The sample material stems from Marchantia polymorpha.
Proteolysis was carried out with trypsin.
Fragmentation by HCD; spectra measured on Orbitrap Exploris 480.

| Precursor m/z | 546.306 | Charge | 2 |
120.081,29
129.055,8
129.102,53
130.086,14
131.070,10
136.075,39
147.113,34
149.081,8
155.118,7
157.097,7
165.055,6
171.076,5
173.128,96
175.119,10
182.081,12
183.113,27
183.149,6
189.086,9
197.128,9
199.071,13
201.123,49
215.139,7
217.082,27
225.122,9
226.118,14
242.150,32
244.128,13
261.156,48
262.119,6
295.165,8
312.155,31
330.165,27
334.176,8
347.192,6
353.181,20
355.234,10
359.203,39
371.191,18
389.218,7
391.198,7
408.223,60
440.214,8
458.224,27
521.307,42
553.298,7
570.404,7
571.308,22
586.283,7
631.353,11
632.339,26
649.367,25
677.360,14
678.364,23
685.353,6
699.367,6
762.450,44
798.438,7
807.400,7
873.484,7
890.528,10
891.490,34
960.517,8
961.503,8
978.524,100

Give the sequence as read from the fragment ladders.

For the precursor at m/z 546.306 in charge state 2+, the neutral mass is 1090.597 Da.

The y ions, taken from the C-terminus, build up from water plus a proton (19.018):
y1 147.113: +128.095 = K
y2 261.156: +114.043 = N
y3 408.223: +147.067 = F
y4 521.307: +113.084 = L/I
y5 649.367: +128.060 = Q
y6 762.450: +113.083 = L/I
y7 891.490: +129.040 = E
y8 978.524: +87.034 = S
What is left from the last y ion to MH+: 113.08 = L/I

Starting from a proton (1.007), the b series reads from the N-terminus:
b2 201.123: +200.116 = possibly L/I + S, or T + V (order not shown)
b3 330.165: +129.042 = E
b5 571.308: +241.143 = possibly L/I + Q (order not shown)

This spectrum was matched to ISELQLFNK, which has a computed mass of 1090.602 Da. The masses do not tell L from I, so that choice is not read from the ladders.

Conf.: almost certain, 99%
Peaks accounted for: y8 (978.524), a2 (173.128), y3 (408.223), y1-H2O (129.102), b2 (201.123), y2 (261.156), y6 (762.450), y4 (521.307), y1 (147.113), y7 (891.490), internal LQ (242.150), b3-H2O (312.155), F immonium (120.081), b3 (330.165), internal SELQ (458.224), b2-H2O (183.113), internal SE (217.082), y5-NH3 (632.339), y5 (649.367), b5 (571.308), internal ELQ-H2O (353.181), internal ELQ (371.191), y1-NH3 (130.086), y2-NH3 (244.128), internal SE-H2O (199.071), internal LQL (355.234), internal SE-CO (189.086), y8-NH3 (961.503), y8-H2O (960.517), y3-NH3 (391.198), b5-H2O (553.298), internal QLF (389.218), y7-H2O (873.484), internal FN (262.119)